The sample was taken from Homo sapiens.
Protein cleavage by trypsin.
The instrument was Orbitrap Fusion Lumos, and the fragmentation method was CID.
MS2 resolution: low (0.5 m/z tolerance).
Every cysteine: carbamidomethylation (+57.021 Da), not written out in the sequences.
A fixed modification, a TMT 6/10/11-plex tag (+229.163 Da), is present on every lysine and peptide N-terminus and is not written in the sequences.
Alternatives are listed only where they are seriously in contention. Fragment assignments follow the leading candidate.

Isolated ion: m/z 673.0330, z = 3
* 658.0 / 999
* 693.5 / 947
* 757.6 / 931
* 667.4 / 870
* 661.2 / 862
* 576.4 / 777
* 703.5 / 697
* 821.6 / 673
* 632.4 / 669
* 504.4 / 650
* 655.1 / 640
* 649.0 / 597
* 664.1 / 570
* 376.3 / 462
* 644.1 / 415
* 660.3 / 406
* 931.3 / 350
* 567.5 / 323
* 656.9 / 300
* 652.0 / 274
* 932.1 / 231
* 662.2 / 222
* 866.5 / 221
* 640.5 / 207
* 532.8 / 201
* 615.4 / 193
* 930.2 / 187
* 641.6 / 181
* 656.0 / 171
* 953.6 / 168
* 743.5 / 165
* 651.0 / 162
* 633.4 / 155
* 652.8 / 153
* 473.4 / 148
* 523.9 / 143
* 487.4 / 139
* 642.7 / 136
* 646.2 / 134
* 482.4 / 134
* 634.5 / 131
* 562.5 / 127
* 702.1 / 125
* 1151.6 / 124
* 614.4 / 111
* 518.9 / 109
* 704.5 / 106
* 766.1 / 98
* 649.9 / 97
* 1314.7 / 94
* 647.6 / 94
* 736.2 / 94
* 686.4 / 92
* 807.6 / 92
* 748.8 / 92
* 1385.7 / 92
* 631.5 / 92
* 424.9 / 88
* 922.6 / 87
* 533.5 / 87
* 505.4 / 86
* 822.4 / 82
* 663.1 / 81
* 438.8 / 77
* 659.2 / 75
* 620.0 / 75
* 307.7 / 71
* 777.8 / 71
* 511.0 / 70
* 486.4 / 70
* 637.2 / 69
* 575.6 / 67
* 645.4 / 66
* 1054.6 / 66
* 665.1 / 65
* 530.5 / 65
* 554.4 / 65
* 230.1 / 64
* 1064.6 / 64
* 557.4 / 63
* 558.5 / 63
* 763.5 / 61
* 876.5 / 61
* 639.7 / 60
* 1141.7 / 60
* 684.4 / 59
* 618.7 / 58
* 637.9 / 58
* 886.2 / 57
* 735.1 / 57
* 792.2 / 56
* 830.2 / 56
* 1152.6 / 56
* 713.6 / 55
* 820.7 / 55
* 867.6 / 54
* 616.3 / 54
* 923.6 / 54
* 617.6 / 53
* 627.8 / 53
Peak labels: 376.3 [y1], 504.4 [y2], 632.4 [y3], 703.5 [y4], 866.5 [y5], 953.6 [y6], 1054.6 [y7], 1141.7 [y8], 876.5 [b6], 438.8 [b6^2+], 482.4 [b7^2+], 1064.6 [b8], 532.8 [b8^2+], 1151.6 [b9], 576.4 [b9^2+], 1314.7 [b10], 658.0 [b10^2+], 1385.7 [b11], 693.5 [b11^2+], 757.6 [b12^2+], 821.6 [b13^2+], 486.4 [y2-H2O], 487.4 [y2-NH3], 614.4 [y3-H2O], 615.4 [y3-NH3], 686.4 [y4-NH3], 518.9 [y7-H2O^2+], 562.5 [y8-H2O^2+], 807.6 [y13-H2O^2+], 473.4 [b7-H2O^2+], 523.9 [b8-H2O^2+], 649.0 [b10-H2O^2+], 684.4 [b11-H2O^2+], 557.4 [a4], 567.5 [b9-H2O^2+ or b4-H2O], 667.4 [prec-H2O^3+], 505.4 [y2 isotope], 616.3 [y3-NH3 isotope], 633.4 [y3 isotope], 704.5 [y4 isotope], 867.6 [y5 isotope], 1152.6 [b9 isotope]
Best hit: RAAGQYSTSYAQQK
Confidence in the match: confident, 99%
Modified residues: only the fixed ones
Chemical formula: C82[13C]8H143N23[15N]2O27
Monoisotopic mass: 2016.0794 Da
Share of listed intensity explained: 58%
Bond coverage: 8 of 13
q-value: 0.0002
Order taken from the database: R1-Y6